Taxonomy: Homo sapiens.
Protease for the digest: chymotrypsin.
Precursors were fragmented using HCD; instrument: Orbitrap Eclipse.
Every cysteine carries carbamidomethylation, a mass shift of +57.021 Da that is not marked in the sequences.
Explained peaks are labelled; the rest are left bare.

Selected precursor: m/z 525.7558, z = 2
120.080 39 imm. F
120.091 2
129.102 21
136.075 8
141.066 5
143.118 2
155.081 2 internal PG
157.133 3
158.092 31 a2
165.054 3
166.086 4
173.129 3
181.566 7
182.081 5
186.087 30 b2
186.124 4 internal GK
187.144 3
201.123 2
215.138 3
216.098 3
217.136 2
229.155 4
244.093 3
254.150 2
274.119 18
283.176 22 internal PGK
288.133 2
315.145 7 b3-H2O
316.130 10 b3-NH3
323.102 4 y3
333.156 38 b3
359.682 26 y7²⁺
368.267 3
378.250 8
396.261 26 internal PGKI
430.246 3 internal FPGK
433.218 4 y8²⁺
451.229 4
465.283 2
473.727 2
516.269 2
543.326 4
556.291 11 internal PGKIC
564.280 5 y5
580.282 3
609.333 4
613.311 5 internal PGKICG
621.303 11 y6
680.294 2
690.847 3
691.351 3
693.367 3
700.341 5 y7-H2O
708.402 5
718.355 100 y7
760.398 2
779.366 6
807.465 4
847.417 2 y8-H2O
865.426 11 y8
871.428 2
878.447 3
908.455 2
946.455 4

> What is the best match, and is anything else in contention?
NAFPGKICGS
Confidence: confident

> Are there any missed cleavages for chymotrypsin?
No missed cleavages.

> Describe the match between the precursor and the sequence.
Taking 525.7555 as the calculated m/z, the error equals +0.6 ppm.

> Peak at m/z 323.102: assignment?
m/z 323.102: y3, the last 3 residues (CGS), charge 1+.